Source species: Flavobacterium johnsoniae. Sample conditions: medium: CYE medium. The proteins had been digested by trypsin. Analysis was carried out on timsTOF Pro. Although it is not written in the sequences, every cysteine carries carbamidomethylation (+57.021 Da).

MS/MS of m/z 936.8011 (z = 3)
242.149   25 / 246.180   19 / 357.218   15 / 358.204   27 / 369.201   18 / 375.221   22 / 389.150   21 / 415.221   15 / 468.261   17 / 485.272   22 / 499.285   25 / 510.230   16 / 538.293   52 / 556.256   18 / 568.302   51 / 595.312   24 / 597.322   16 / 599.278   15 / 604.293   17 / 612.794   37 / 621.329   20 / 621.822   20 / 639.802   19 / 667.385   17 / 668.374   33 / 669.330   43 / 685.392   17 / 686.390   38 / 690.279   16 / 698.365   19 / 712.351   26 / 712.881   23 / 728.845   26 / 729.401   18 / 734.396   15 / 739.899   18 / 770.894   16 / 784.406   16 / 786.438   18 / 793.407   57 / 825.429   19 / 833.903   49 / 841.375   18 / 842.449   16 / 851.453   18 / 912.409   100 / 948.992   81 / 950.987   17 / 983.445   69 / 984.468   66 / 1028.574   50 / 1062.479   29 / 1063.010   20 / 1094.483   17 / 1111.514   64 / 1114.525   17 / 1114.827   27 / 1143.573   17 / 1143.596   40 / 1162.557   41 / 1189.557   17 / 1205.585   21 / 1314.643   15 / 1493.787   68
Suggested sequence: GAGSIVTVTEIDPICALQAAMDGYEVK, probability 99%
Mods: only the fixed ones | Intensity explained: 44% | Protein match: Adenosylhomocysteinase (ahcY, A5FJK3) | Location: 240-266 | Residues whose order the peaks leave open: G1-V6, T7-V8, E10-I11, P13-A16, M21-D22, V26-K27
Peaks accounted for: 912.409: y8, 983.445: y9, 1111.514: y10, 538.293: y4, 568.302: b7-H2O, 1028.574: b11, 1162.557: y21++, 1143.596: b12, 612.794: y11++, 358.204: y3-NH3, 242.149: internal LQ, 595.312: y5, 375.221: y3, 485.272: b6, 389.150: internal AAMD, 246.180: y2, 639.802: y12-NH3++, 841.375: y7, 556.256: y10++, 786.438: b9, 1094.483: y10-NH3, 604.293: y11-NH3++, 667.385: b8-H2O, 685.392: b8, 357.218: y3-H2O